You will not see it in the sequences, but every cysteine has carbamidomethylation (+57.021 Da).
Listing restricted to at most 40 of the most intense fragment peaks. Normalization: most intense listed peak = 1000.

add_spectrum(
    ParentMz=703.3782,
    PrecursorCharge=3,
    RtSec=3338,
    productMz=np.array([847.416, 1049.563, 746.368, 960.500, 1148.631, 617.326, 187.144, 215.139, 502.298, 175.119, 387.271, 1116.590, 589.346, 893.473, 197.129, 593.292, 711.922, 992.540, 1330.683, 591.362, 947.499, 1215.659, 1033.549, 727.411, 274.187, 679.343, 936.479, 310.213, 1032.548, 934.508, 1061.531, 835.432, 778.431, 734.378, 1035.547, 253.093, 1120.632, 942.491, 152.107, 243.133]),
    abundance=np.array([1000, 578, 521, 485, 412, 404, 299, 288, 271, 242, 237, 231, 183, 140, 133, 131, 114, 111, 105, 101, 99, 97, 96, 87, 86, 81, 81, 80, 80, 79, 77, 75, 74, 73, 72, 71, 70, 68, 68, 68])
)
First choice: LTLEIAHDVGVLTEDDIVR
Probability: 0.99
Elemental formula: C92H154N24O32
Mass error: -1.6 ppm
Explained intensity: 82%
Cleavages seen: 14 of 18
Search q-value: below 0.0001
Species: Frankia alni
Observed mass: 2107.113 Da
Peaks accounted for: y7 = 847.42; b10 = 1049.56; y6 = 746.37; y8 = 960.50; b11 = 1148.63; y5 = 617.33; a2 = 187.14; b2 = 215.14; y4 = 502.30; y1 = 175.12; y3 = 387.27; y10 = 1116.59; b8 = 893.47; b2-H2O = 197.13; b9 = 992.54; y12 = 1330.68; y17^2 = 947.50; y11 = 1215.66; y2 = 274.19; b3-H2O = 310.21; y13^2 = 734.38; internal-HD = 253.09; a11 = 1120.63; y8-H2O = 942.49; internal-LE = 243.13

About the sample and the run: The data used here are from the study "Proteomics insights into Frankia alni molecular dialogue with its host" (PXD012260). The origin of the sample is Frankia alni ACN14a. Conditions of this sample: strain: ACN14a. Protein digestion was performed with trypsin. These spectra were measured on Q Exactive.